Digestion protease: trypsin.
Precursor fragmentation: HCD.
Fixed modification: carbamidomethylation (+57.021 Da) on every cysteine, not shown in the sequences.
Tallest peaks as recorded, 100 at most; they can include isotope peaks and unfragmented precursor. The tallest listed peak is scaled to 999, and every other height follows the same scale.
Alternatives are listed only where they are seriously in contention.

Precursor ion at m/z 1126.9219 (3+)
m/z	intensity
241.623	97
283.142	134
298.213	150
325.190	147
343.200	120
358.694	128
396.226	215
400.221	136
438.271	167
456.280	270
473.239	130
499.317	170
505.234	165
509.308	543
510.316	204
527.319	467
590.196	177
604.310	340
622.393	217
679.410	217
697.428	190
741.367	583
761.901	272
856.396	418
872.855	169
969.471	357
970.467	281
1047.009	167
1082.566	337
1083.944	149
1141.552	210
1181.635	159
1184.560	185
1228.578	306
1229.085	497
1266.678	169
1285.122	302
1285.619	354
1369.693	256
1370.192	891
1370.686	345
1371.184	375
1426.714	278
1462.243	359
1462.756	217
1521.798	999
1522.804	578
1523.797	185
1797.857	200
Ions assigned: y4 505.234 | y5 +V 604.310 | y6 +H 741.367 | y7 +D 856.396 | y8 +L 969.471 | y9 +L 1082.566 | y11 +AL 1266.678 | y14 +PAS 1521.798 | y21^2 1141.552 | y23^2 +SS 1228.578 | y24^2 +I 1285.122 | y26^2 +GI 1370.192 | y27^2 +I 1426.714 | y28^2 +A 1462.243 | b4 343.200 | b5 +L 456.280 | b6 +A 527.319 | b8 +IG 697.428 | b4-18 325.190 | b5-18 438.271 | b6-18 509.308 | b7-18 622.393 | b8-18 679.410 | internal-LLA 298.213 | b6-18+i 510.316 | y8+i 970.467 | y23^2+i 1229.085 | y24^2+i 1285.619 | y26^2+i 1370.686 | y26^2+2i 1371.184 | y28^2+i 1462.756 | y14+i 1522.804 | y14+2i 1523.797
Best match: AGTLLAIGIISSGIQ[Deamidated]DACDPASALLLDHVQSDR (0.60)
Measured neutral mass: 3377.744 Da